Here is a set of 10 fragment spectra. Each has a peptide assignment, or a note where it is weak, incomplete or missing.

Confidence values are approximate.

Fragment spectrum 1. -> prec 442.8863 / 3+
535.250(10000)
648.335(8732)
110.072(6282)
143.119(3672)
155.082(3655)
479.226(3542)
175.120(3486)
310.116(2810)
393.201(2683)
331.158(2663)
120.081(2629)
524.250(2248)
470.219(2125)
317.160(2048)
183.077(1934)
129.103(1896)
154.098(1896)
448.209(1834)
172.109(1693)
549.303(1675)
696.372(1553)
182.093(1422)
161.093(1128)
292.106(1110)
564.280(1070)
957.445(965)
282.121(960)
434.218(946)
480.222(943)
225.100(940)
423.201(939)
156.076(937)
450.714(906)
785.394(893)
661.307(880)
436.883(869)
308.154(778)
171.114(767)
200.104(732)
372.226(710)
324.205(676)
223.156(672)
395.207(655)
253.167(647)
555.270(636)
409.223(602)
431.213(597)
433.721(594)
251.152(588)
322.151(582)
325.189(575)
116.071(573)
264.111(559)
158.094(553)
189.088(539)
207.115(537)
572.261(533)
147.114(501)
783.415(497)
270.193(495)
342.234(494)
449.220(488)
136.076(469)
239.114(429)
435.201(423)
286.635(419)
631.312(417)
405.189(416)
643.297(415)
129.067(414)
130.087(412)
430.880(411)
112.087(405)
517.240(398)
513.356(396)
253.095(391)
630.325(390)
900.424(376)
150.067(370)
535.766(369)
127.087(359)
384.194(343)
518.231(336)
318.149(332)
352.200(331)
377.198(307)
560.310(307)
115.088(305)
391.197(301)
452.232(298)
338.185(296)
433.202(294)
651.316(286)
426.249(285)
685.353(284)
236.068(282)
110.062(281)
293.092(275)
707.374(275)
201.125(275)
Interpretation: QAGLGN[Deamidated]HLSGSER (confidence 99%)
Precursor error: +3.5 ppm
Protein's organism: Homo sapiens
Explained peaks: 535.250 y5; 648.335 y6; 110.072 imm(H); 143.119 GL-CO internal; 479.226 y9 2+; 175.120 y1; 310.116 GN[Deamidated]H internal; 393.201 y7 2+; 331.158 b7-H2O 2+; 524.250 b6-H2O; 470.219 y9-H2O 2+; 183.077 b2-NH3; 172.109 a2; 182.093 b2-H2O; 564.280 y11 2+; 957.445 y9; 225.100 N[Deamidated]H-CO internal; 423.201 LGN[Deamidated]H internal; 450.714 y8 2+; 785.394 y7; 661.307 b7-H2O; 436.883 precursor-H2O 3+; 171.114 GL internal; 200.104 b2; 223.156 HL-CO internal; 395.207 HLSG internal; 555.270 y11-H2O 2+; 409.223 b5-H2O; 431.213 b9-H2O 2+; 251.152 HL internal; 158.094 y1-NH3; 239.114 b3-H2O; 631.312 y6-NH3; 129.067 AG internal; 112.087 imm(R-NH3); 517.240 y5-H2O; 253.095 N[Deamidated]H internal; 630.325 y6-H2O; 900.424 y8; 535.766 y10 2+; 384.194 y7-H2O 2+; 352.200 b4-H2O; 391.197 y3; 338.185 HLS internal; 201.125 LS internal

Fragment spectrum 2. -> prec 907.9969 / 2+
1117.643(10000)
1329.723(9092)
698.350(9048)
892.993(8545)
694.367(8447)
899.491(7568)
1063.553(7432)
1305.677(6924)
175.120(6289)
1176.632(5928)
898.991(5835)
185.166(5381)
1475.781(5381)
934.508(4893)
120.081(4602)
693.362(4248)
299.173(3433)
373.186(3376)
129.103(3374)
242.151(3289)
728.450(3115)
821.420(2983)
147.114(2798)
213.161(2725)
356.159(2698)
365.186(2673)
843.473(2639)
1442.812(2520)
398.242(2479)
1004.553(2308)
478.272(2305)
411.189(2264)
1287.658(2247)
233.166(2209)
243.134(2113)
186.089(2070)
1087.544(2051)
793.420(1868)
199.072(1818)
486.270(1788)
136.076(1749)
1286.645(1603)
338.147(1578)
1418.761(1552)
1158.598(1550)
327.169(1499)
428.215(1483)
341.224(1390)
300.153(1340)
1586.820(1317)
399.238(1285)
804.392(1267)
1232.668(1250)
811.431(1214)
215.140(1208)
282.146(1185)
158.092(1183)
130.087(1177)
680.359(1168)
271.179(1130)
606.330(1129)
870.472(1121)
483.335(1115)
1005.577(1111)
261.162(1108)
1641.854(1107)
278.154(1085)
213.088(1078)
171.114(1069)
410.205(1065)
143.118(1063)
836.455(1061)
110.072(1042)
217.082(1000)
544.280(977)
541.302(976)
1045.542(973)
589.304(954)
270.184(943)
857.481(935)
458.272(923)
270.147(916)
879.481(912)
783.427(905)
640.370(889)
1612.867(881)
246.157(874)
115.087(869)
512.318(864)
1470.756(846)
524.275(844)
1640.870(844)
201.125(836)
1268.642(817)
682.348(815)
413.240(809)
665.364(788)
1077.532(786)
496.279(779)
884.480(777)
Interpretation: [Acetyl]-SSRLPDIFEAQIAGLR (confidence 90%)
Precursor error: +5.8 ppm
Protein's organism: Homo sapiens
Explained peaks: 1117.643 y10; 1329.723 y12; 698.350 b6; 899.491 precursor-NH3 2+; 175.120 y1; 898.991 precursor-H2O 2+; 120.081 imm(F); 373.186 b3; 242.151 IAG internal; 728.450 y7; 356.159 b3-NH3; 843.473 y15 2+; 1442.812 y13; 1004.553 y9; 1287.658 b11 iso1; 1087.544 b9; 793.420 b7-H2O; 199.072 b2-H2O; 486.270 b4; 1286.645 b11; 1158.598 b10; 399.238 y4-NH3; 1232.668 y11; 811.431 b7; 158.092 y1-NH3; 271.179 y2-NH3; 217.082 b2; 544.280 b9 2+; 857.481 y8; 458.272 a4; 1612.867 a15; 512.318 y5-NH3; 1470.756 b13; 1640.870 b15; 1268.642 b11-H2O; 665.364 y12 2+

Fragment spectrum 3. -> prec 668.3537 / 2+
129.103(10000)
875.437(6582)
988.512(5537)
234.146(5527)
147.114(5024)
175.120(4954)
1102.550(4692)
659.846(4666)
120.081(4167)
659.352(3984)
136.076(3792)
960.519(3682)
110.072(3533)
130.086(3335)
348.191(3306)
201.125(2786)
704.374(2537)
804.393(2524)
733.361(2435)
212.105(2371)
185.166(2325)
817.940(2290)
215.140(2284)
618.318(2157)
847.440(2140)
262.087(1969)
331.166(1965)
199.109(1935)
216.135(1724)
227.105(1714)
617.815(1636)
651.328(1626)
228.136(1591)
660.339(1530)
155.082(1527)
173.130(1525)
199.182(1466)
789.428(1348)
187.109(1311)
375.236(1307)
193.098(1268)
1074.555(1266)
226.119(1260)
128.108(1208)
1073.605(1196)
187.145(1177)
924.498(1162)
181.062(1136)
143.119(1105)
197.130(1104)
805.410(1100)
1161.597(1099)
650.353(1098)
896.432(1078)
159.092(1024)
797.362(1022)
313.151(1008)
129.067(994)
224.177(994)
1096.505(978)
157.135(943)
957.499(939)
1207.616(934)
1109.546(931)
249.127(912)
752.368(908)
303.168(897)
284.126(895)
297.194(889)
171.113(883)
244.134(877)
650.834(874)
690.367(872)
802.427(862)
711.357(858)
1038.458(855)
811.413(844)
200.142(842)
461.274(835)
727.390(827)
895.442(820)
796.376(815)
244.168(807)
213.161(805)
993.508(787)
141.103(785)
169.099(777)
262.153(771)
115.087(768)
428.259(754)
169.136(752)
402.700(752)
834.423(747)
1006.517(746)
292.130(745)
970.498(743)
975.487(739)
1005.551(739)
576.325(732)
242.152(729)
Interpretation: [Acetyl]-LREYEAALNSK (confidence 50%)
Explained peaks: 129.103 y1-H2O; 875.437 b7; 988.512 b8; 234.146 y2; 147.114 y1; 1102.550 b9; 659.846 precursor-NH3 2+; 659.352 precursor-H2O 2+; 136.076 imm(Y); 960.519 a8; 130.086 y1-NH3; 348.191 y3; 804.393 b6; 733.361 b5; 847.440 a7; 331.166 y3-NH3; 216.135 y2-H2O; 128.108 a1; 461.274 y4; 895.442 y8; 402.700 b6 2+; 970.498 b8-H2O

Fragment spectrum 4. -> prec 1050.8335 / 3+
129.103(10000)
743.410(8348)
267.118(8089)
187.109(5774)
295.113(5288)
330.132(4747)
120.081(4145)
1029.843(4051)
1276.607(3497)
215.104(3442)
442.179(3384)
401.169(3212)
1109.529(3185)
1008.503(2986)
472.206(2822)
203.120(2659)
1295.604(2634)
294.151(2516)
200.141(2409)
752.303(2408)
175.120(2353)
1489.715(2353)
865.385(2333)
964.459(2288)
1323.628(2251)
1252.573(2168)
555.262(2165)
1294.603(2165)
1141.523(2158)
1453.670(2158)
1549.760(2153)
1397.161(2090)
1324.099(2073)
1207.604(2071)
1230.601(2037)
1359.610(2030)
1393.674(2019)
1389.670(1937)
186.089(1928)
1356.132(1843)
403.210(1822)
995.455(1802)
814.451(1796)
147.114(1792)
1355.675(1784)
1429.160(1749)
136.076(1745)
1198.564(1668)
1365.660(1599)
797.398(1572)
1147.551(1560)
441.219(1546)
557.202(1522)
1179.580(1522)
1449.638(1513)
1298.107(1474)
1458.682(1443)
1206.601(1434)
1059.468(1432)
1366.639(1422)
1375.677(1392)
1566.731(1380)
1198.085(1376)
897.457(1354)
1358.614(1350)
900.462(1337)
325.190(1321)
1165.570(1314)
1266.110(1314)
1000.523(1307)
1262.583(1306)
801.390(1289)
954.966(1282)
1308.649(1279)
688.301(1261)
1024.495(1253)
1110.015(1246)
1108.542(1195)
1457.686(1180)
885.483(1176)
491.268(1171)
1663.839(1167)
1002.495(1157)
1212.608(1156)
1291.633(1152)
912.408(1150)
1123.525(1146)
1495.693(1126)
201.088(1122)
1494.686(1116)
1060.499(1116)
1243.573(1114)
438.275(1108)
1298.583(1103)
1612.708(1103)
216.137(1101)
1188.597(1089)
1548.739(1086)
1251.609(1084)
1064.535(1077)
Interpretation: DVDAAYM[Oxidation]NKVELEAKVDALM[Dioxidation]DEINFMK (confidence 45%); alternatively DVDAAYM[Oxidation]NKVELEAKVDALMDEINFM[Dioxidation]K (confidence 40%)
The fragments leave the site open.
Protein's organism: Homo sapiens
Explained peaks, taking the likeliest candidate: 129.103 y1-H2O; 187.109 a2; 330.132 b3; 120.081 imm(F); 215.104 b2; 401.169 b4; 472.206 b5; 1252.573 b11; 1359.610 y11 iso1; 147.114 y1; 136.076 imm(Y); 1365.660 b12; 1298.107 b23-NH3 2+; 1458.682 y12 iso1; 1059.468 y8; 1366.639 y23-H2O 2+; 1375.677 y23 2+; 1358.614 y11; 1457.686 y12; 1123.525 b10; 1495.693 b13 iso1; 1494.686 b13; 1243.573 y10

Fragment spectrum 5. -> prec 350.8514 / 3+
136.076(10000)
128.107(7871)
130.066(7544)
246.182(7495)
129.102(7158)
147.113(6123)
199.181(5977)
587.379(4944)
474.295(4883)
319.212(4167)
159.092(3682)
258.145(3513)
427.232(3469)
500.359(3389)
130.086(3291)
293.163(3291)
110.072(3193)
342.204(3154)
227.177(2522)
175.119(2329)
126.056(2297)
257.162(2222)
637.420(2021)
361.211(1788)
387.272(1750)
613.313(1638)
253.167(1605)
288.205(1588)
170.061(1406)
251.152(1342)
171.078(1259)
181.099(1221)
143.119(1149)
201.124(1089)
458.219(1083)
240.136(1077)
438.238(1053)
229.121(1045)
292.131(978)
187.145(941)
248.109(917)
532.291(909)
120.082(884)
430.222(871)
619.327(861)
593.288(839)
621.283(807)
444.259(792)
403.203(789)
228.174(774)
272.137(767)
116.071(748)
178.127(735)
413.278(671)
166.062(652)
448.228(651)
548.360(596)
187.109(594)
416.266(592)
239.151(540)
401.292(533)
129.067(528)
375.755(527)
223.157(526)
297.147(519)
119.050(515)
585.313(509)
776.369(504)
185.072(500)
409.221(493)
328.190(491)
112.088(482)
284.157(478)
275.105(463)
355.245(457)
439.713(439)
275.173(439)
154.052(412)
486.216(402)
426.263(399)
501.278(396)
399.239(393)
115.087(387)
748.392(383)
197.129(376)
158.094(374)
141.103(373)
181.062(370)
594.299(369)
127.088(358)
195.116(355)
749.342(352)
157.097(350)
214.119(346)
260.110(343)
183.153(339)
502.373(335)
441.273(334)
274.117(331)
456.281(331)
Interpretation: [Acetyl]-IRDWYQK (confidence 70%)
Explained peaks: 136.076 imm(Y); 128.107 a1; 129.102 y1-H2O; 147.113 y1; 159.092 imm(W); 258.145 y2-NH3; 427.232 b3; 130.086 y1-NH3; 257.162 y2-H2O; 613.313 b4; 458.219 RDW internal; 438.238 y3; 621.283 RDWY internal; 448.228 y6 2+; 585.313 a4; 776.369 b5; 409.221 b3-H2O; 112.088 imm(R-NH3); 439.713 y6-NH3 2+; 275.173 y2; 399.239 a3; 214.119 b3 2+

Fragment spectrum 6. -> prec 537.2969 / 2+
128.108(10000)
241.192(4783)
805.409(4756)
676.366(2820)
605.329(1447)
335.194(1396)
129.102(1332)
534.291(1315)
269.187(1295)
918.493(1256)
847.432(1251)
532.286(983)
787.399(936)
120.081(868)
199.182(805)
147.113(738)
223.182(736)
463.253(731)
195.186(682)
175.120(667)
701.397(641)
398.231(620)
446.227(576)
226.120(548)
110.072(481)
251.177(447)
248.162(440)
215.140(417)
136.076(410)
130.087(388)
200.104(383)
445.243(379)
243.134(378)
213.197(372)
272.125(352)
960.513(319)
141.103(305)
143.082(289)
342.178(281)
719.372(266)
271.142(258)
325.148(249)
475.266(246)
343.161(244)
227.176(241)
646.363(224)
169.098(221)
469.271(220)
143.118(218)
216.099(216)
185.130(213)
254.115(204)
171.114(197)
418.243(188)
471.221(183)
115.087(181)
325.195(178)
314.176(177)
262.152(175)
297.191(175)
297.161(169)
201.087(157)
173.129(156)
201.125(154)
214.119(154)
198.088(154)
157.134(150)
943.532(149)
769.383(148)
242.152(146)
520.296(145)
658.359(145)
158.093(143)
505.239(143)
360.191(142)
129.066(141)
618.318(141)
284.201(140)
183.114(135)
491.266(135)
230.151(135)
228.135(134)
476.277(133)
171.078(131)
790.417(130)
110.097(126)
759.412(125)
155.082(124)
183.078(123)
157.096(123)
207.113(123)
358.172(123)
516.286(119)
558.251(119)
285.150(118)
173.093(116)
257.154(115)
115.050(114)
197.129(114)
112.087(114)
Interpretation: [Acetyl]-LLEAAAQSTK (confidence 80%)
Explained peaks: 128.108 a1; 241.192 a2; 805.409 y8; 676.366 y7; 605.329 y6; 335.194 y3; 129.102 y1-H2O; 534.291 y5; 269.187 b2; 918.493 y9; 787.399 y8-H2O; 147.113 y1; 463.253 y4; 398.231 b3; 446.227 y4-NH3; 251.177 b2-H2O; 248.162 y2; 215.140 LE-CO internal; 130.087 y1-NH3; 200.104 AQ internal; 445.243 y4-H2O; 243.134 LE internal; 272.125 EAA internal; 143.082 AA internal; 342.178 AAAQ internal; 271.142 AAQ internal; 343.161 EAAA internal; 469.271 b4; 216.099 QS internal; 254.115 EAA-H2O internal; 115.087 AA-CO internal; 201.087 EA internal; 214.119 AAA internal; 198.088 QS-H2O internal; 658.359 y7-H2O; 230.151 y2-H2O; 183.078 EA-H2O internal; 358.172 AAQS internal; 516.286 y5-H2O; 173.093 EA-CO internal

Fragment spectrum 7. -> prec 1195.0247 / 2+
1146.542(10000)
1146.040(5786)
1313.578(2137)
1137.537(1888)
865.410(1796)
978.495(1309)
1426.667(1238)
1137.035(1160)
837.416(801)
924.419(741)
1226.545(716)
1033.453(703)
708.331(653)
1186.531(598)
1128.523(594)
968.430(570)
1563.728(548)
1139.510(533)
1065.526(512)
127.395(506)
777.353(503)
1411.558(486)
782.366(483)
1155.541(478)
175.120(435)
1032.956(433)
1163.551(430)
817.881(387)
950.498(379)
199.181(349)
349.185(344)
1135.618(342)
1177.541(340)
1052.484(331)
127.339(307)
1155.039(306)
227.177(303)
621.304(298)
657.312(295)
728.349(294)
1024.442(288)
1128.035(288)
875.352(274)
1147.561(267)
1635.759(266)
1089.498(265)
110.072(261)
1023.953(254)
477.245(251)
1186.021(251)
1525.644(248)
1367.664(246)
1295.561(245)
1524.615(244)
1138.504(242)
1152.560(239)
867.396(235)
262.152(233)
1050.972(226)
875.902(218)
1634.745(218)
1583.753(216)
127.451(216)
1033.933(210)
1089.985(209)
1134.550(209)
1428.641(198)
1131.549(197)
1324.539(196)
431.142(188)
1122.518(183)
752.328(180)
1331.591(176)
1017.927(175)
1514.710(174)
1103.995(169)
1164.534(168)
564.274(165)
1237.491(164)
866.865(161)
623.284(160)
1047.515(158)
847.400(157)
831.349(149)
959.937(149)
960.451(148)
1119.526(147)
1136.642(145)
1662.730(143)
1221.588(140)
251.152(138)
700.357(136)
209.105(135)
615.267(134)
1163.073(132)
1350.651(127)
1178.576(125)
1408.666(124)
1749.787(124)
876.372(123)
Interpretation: none found

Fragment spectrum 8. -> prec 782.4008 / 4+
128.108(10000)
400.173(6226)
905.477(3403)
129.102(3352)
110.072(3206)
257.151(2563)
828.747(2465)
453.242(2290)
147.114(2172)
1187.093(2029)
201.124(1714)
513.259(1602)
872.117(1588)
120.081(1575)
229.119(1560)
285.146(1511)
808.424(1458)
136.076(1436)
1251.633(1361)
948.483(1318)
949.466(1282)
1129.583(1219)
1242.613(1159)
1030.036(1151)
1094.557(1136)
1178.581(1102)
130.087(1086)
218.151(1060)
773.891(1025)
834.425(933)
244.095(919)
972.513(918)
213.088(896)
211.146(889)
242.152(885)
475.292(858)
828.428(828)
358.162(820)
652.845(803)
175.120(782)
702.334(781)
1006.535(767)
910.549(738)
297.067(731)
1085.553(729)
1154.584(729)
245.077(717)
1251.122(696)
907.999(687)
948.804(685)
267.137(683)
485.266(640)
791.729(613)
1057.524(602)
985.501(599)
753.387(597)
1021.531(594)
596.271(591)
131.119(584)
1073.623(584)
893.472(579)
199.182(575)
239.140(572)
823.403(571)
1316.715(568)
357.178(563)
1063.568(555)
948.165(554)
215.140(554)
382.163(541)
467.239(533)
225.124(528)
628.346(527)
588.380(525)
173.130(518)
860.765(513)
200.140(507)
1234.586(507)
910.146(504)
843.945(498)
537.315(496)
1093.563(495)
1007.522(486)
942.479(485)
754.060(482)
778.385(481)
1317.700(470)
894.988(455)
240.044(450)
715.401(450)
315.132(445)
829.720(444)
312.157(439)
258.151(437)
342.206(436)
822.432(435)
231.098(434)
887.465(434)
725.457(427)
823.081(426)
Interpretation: [Acetyl]-LEDLLQDAQDEKEQLNEYKGHLSGLAK (confidence 85%)
Precursor error: +7.2 ppm
Protein's organism: Homo sapiens
Explained peaks: 128.108 a1; 400.173 b3; 129.102 y1-H2O; 110.072 imm(H); 257.151 a2; 147.114 y1; 1187.093 y21 2+; 201.124 y2-NH3; 513.259 b4; 872.117 y23 3+; 229.119 DL internal; 285.146 b2; 136.076 imm(Y); 1251.633 y22 2+ iso1; 1129.583 y20 2+; 1242.613 y22-NH3 2+; 1030.036 y18 2+; 1178.581 y21-NH3 2+; 130.087 y1-NH3; 218.151 y2; 834.425 y22 3+; 244.095 QD internal; 972.513 y17 2+; 242.152 LQ internal; 475.292 y5; 358.162 EDL internal; 910.549 y9; 1085.553 y19-NH3 2+; 245.077 ED internal; 1251.122 y22 2+; 907.999 y16 2+; 267.137 b2-H2O; 485.266 a4; 791.729 y21 3+; 753.387 y20 3+; 1021.531 y18-NH3 2+; 1073.623 y10; 1316.715 y12; 357.178 LQD internal; 948.165 y25 3+; 382.163 b3-H2O; 588.380 y6; 200.140 y2-H2O; 843.945 y15 2+; 537.315 y10 2+; 715.401 y13 2+; 315.132 QDA internal; 342.206 DLL internal

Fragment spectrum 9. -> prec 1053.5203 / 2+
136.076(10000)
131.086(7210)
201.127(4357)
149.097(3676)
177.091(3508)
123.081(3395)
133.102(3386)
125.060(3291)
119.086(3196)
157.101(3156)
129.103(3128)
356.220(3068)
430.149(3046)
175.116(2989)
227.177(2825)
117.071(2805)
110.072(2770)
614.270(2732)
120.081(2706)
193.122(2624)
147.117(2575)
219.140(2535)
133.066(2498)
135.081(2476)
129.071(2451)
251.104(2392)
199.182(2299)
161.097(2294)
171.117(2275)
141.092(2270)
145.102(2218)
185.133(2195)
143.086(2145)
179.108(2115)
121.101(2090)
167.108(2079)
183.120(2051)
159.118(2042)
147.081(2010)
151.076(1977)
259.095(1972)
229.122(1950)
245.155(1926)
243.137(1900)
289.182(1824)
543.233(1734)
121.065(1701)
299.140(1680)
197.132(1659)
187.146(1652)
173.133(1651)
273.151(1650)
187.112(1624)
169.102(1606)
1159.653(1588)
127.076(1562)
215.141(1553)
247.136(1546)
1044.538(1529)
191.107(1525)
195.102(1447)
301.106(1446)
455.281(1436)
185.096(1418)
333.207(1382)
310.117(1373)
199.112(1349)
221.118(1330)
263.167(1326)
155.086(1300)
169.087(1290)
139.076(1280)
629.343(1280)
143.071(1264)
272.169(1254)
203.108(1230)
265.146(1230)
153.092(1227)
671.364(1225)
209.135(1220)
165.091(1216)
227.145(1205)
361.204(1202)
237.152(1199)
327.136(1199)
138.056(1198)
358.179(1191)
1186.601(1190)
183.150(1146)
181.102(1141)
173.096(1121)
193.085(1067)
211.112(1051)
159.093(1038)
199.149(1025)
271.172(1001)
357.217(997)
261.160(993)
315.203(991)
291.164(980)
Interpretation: LLEVSEPLM[Oxidation]TGISSLYYSS as its M+1 isotope (confidence 25%)
Explained peaks: 136.076 imm(Y); 356.220 b3; 227.177 b2; 199.182 a2; 455.281 b4; 671.364 b6; 1186.601 b11; 193.085 y2

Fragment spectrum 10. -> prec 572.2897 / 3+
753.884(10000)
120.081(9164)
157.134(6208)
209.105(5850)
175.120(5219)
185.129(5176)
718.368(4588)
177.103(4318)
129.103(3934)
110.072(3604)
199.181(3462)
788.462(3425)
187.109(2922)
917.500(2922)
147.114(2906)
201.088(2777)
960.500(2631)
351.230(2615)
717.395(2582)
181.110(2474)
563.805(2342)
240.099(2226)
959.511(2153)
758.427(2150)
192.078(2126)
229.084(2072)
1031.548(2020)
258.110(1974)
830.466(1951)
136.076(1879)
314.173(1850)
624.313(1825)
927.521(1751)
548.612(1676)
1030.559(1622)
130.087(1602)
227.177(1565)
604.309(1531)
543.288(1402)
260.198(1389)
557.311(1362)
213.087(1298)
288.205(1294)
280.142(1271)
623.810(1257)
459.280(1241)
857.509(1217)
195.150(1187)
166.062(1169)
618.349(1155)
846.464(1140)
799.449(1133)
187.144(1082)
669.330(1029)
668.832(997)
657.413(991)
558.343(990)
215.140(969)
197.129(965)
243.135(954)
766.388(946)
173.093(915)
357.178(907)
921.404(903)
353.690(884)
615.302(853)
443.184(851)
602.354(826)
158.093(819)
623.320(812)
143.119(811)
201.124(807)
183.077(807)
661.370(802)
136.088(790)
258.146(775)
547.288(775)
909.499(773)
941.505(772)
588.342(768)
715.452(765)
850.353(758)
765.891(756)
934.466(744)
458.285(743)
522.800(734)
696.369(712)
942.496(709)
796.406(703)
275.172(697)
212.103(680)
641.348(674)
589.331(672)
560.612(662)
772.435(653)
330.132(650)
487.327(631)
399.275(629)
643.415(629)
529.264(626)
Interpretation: AHAVEGQVEDVVGNLR plus a sodium ion in place of a proton (+21.982 Da), site not determined (confidence 90%)
Protein's organism: Homo sapiens
Explained peaks: 753.884 y14 2+; 209.105 b2; 175.120 y1; 718.368 y13 2+; 110.072 imm(H); 181.110 a2; 314.173 DVV internal; 548.612 y15 3+; 604.309 y11 2+; 288.205 y2; 280.142 b3; 669.330 y12 2+ iso1; 668.832 y12 2+; 657.413 y6; 558.343 y5; 357.178 AVEG internal; 158.093 y1-NH3; 772.435 y7

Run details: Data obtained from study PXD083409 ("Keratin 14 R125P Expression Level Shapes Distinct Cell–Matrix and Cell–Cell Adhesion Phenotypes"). The specimen is from Homo sapiens. Digest: trypsin. The mass spectrometer used for acquisition was Q Exactive HF.